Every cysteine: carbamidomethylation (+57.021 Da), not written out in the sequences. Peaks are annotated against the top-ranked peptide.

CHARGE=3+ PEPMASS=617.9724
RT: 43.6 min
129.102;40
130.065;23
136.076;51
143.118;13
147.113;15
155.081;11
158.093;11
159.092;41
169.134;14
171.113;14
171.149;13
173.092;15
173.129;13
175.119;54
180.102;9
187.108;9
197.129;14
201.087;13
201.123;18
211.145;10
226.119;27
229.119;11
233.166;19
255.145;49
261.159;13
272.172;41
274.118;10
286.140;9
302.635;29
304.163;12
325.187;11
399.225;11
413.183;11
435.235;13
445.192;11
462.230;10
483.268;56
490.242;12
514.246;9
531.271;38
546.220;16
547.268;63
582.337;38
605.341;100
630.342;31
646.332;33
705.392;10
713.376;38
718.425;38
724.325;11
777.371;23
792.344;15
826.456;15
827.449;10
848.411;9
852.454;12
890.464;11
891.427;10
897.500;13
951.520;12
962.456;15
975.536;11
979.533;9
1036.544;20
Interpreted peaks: 175.119 [y1], 272.172 [y2], 531.271 [y5], 630.342 [y6], 777.371 [y7], 890.464 [y8], 201.087 [b2], 792.344 [b7], 962.456 [b9], 158.093 [y1-NH3], 255.145 [y2-NH3], 229.119 [y4-NH3++], 514.246 [y5-NH3], 713.376 [y7-CH4SO], 826.456 [y8-CH4SO], 897.500 [y9-CH4SO], 546.220 [b5-H2O], 173.092 [a2], 286.140 [internal DVA], 399.225 [internal IDVA], 445.192 [internal TDID]
Top hit: EAFTDIDVALM[Oxidation]VGAMPR - 0.70; alternatively EAFTDIDVALMVGAM[Oxidation]PR - 0.30
From protein: Malate dehydrogenase, cytoplasmic (EmuJ_000417100, A0A068Y451)
Protein positions: 76-92
Measured neutral mass: 1850.895 Da

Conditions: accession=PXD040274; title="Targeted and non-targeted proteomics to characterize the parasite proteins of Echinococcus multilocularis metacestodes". Species: Echinococcus multilocularis. The protease used was trypsin. Fragmentation used: HCD.